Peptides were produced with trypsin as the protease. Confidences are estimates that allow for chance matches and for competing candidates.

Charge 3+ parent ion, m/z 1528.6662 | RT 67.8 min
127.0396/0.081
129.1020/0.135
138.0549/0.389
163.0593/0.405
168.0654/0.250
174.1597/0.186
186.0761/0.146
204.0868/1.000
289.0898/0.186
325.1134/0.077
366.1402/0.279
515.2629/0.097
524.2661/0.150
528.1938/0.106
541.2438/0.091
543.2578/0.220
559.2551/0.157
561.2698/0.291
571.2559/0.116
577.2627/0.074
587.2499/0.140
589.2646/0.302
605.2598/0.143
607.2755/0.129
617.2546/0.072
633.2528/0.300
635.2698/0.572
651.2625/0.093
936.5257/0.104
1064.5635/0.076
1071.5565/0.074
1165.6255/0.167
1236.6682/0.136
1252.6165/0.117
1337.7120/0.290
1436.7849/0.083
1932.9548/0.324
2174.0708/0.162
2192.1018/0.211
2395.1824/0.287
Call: YVYNDTVTATQWLIDYVK plus an N-glycan near 2392 Da; its composition is open
Posterior probability: 90%
Neutral mass: 4582.977 Da
Assignments:
204.0868,ox HexNAc
138.0549,ox HexNAc fragment
1337.7120,y11+
2395.1824,Y1+
366.1402,ox HexHexNAc
168.0654,ox HexNAc-2H2O
2192.1018,Y0+
1165.6255,y9+
524.2661,y4+
186.0761,ox HexNAc-H2O
1236.6682,y10+
129.1020,y1-H2O+
528.1938,ox Hex2HexNAc
936.5257,y7+
1436.7849,y12+
1064.5635,y8+